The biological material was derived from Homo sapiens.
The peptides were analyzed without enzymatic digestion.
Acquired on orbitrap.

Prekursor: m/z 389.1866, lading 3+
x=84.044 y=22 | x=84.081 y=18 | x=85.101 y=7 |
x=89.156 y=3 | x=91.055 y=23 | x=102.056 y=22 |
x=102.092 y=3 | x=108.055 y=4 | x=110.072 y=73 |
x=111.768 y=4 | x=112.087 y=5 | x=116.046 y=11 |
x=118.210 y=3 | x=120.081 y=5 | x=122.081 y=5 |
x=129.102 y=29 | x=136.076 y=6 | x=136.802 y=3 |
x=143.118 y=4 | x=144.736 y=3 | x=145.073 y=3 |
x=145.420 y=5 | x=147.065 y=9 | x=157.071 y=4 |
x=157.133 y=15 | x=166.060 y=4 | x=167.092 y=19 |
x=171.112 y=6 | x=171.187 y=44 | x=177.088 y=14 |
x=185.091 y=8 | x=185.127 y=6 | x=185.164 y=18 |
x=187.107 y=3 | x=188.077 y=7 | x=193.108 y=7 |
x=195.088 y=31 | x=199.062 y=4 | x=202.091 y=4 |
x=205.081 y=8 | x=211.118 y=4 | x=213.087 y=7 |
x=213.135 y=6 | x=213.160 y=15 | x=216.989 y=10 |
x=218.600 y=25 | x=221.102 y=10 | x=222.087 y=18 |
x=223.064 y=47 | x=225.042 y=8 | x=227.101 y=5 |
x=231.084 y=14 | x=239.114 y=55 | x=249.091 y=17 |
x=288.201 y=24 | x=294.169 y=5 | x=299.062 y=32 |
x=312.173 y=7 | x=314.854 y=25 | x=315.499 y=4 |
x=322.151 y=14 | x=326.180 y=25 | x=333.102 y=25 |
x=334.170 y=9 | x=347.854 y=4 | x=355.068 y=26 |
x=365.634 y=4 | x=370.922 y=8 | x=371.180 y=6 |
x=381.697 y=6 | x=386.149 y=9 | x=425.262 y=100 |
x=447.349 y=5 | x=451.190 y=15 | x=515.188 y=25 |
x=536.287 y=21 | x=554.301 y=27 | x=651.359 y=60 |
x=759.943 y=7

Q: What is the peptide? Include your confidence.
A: THM[+15.9949]EPEHRL
Est. probability: 99%
Not ruled out: none found

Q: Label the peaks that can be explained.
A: {"immonium E-H2O": 84.044, "immonium E": 102.056, "immonium H": 110.072, "immonium R-NH3": 112.087, "a2": 211.118, "y3^2": 213.135, "b2-H2O": 221.102, "b2": 239.114, "b4-H2O^2": 249.091, "y2": 288.201, "b3-CH4SO": 322.151, "y5^2": 326.180, "y6-H2O^2": 381.697, "b3": 386.149, "y3": 425.262, "b4-CH4SO": 451.190, "b4": 515.188, "y4-H2O": 536.287, "y4": 554.301, "y5": 651.359}

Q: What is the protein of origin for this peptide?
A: TELO2-interacting protein 2 (TTI2, Q6NXR4), residues 348 to 356.

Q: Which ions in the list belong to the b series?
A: b2, b3 and b4.

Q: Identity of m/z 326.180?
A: m/z 326.180: y5^2, the last 5 residues (PEHRL), charge 2+.